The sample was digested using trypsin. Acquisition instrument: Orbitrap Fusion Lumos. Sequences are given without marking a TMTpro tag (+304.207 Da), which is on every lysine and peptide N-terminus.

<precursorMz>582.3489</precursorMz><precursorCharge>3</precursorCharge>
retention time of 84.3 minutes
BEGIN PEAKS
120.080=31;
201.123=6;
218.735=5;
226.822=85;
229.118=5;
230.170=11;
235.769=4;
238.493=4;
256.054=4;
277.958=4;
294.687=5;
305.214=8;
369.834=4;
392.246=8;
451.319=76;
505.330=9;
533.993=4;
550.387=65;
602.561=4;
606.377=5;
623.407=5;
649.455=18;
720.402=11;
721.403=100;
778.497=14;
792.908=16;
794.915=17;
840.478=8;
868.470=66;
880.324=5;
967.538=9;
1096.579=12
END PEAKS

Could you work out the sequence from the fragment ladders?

Precursor (3+) at m/z 582.3489: neutral mass 1744.025 Da.

Reading the y ions from the C-terminus, with water plus a proton (19.018) as the start:
y1 451.319: +432.301 = K(+304.21)
y2 550.387: +99.068 = V
y3 649.455: +99.068 = V
y4 778.497: +129.042 = E
MH+ - last y ion: 966.54 = an unresolved gap

b ions: N-terminus first, starting mass one proton (1.007):
b1 392.246: +391.239 = S with the terminal +304.21
b2 505.330: +113.084 = L/I
b3 606.377: +101.047 = T
b4 721.403: +115.026 = D
b5 868.470: +147.067 = F
b6 967.538: +99.068 = V
b7 1096.579: +129.041 = E
Final b -> MH+ less water: 630.44 = an unresolved gap

SITDFVEVVK matches; calculated mass 1744.027 Da. These steps cannot tell L from I.

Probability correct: 99%
What each peak is:
120.080 F immonium
201.123 internal-VE-CO
229.118 internal-VE
305.214 tag ion
392.246 b1
451.319 y1
505.330 b2
550.387 y2
606.377 b3
649.455 y3
721.403 b4
778.497 y4
840.478 a5
868.470 b5
967.538 b6
1096.579 b7